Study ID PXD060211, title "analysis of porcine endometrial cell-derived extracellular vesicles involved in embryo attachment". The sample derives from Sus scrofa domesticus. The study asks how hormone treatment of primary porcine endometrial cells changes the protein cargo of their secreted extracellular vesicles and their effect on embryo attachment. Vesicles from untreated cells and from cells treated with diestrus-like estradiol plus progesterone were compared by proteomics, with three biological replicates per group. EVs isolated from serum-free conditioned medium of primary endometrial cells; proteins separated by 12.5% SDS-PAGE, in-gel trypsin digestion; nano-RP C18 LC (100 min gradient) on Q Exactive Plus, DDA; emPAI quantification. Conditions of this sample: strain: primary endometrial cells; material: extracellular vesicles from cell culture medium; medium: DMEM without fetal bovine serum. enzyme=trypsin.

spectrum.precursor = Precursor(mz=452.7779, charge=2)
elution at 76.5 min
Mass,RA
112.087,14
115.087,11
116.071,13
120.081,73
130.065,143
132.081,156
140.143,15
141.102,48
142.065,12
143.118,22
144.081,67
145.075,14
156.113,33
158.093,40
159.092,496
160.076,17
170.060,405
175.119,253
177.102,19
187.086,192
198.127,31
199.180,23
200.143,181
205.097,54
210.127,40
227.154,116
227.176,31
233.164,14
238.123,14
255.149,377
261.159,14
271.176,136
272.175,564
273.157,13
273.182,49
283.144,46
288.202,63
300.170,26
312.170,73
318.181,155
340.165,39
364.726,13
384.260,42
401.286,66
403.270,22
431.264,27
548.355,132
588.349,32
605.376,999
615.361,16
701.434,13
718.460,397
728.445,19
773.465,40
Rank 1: WIGFILR
P(correct): 0.90
Mods: none
Calculated mass: 903.5331 Da
Precursor error: +9.0 ppm
Matched intensity: 62%
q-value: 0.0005
Precursor neutral mass: 903.541 Da
Peak identities: [(175.119, "y1"), (288.202, "y2"), (401.286, "y3"), (548.355, "y4"), (605.376, "y5"), (718.460, "y6"), (300.170, "b2"), (158.093, "y1-NH3"), (271.176, "y2-NH3"), (384.260, "y3-NH3"), (588.349, "y5-NH3"), (701.434, "y6-NH3"), (272.175, "a2"), (177.102, "internal-GF-CO"), (199.180, "internal-IL-CO"), (205.097, "internal-GF"), (227.176, "internal-IL"), (233.164, "internal-FI-CO"), (261.159, "internal-FI"), (318.181, "internal-IGF"), (431.264, "internal-IGFI"), (112.087, "imm. R-NH3"), (120.081, "imm. F"), (159.092, "imm. W")]